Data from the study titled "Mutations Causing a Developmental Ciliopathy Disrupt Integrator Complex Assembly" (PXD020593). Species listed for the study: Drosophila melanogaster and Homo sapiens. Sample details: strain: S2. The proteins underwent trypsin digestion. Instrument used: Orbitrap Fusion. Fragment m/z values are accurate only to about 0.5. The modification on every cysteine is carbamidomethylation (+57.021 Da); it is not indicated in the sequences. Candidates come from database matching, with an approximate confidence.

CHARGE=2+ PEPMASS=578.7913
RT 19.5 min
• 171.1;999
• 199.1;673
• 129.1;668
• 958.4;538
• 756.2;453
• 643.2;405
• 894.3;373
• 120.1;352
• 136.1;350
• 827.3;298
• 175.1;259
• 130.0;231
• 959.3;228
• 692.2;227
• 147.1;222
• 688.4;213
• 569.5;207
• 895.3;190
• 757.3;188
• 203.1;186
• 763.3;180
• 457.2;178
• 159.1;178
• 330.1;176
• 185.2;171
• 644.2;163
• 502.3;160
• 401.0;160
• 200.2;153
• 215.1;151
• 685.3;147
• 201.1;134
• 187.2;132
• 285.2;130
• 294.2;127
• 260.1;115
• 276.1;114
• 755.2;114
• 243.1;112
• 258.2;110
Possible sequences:
#1 VVMALGEYM(ox)K | very strong, 99%
Molecular formula: C51H85N11O15S2; Theoretical neutral mass: 1155.5668 Da; Precursor mass error: +1.1 ppm; Share of listed intensity explained: 57%; Bond coverage: 7 of 9; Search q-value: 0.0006; Measured neutral mass: 1155.568 Da; Order not fixed by the main ion series: G6-E7
Fragment assignments: 147.1 is y1; 294.2 is y2; 457.2 is y3; 643.2 is y5; 756.2 is y6; 827.3 is y7; 958.4 is y8; 199.1 is b2; 330.1 is b3; 129.1 is y1-H2O; 276.1 is y2-H2O; 171.1 is a2; 136.1 is immonium Y; 644.2 is y5 isotope; 757.3 is y6 isotope; 959.3 is y8 isotope